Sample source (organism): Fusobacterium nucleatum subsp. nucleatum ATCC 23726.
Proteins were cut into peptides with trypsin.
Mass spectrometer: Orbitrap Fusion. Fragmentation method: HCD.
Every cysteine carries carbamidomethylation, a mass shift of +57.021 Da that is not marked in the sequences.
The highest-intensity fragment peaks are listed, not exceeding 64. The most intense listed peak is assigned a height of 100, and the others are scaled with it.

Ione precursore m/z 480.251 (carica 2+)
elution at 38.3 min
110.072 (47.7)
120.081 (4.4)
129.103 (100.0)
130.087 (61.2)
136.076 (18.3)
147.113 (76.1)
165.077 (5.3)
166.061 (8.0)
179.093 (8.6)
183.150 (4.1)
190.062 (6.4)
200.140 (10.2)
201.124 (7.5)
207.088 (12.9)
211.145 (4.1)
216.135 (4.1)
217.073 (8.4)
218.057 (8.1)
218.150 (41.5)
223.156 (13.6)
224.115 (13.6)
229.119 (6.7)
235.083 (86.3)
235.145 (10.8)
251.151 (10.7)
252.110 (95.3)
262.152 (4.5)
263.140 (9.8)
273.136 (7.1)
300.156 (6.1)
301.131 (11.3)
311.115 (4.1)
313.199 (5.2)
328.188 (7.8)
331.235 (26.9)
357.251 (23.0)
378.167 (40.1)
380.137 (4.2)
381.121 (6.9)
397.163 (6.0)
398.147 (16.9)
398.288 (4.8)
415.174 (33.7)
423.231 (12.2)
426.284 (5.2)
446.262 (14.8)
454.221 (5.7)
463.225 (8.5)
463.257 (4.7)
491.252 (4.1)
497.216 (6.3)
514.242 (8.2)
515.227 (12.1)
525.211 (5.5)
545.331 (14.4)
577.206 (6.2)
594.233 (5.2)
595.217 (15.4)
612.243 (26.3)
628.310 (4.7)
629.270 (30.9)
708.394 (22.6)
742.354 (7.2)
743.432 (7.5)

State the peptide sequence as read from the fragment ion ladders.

A neutral mass of 958.487 Da follows from the precursor at m/z 480.251 with charge 2+.

In the y series, reading runs from the C-terminus and begins at water plus a proton (19.018):
y1 147.113: +128.095 = K
y2 218.150: +71.037 = A
y3 331.235: +113.085 = L/I
y4 446.262: +115.027 = D
y5 545.331: +99.069 = V
y6 708.394: +163.063 = Y
The whole peptide (MH+) lies 251.10 above the last y ion, matching possibly H + N

b series, N-terminal residue first, counted from a proton (1.007):
b2 252.110: +251.103 = possibly H + N
b3 415.174: +163.064 = Y
b4 514.242: +99.068 = V
b5 629.270: +115.028 = D
b6 742.354: +113.084 = L/I
From the final b ion to the full peptide (MH+, water subtracted): 199.13 = possibly A + K

Reading, N- to C-terminus: [251.103 Da]YVDLAK (unresolved stretches are given as masses). Any L could be I.

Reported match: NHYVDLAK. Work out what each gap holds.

The gap of 251.103 is NH, calculated 251.102.
Total: 958.487 Da calculated, 958.487 Da from the precursor.

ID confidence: 99%
Fragment assignments: 129.103 y1-18, 252.110 b2, 235.083 b2-17, 147.113 y1, 130.087 y1-17, 110.072 imm H, 218.150 y2, 378.167 YVD internal, 415.174 b3, 629.270 b5, 331.235 y3, 612.243 b5-17, 708.394 y6, 136.076 imm Y, 398.147 b3-17, 446.262 y4, 545.331 y5, 224.115 a2, 423.231 y7^2+, 515.227 HYVD internal, 301.131 HY internal, 235.145 YV-28 internal, 200.140 y2-18, 263.140 YV internal, 514.242 b4, 328.188 VDL internal, 201.124 y2-17, 742.354 b6, 273.136 HY-28 internal, 229.119 DL internal, 497.216 b4-17, 300.156 DLA internal, 397.163 b3-18, 491.252 YVDL internal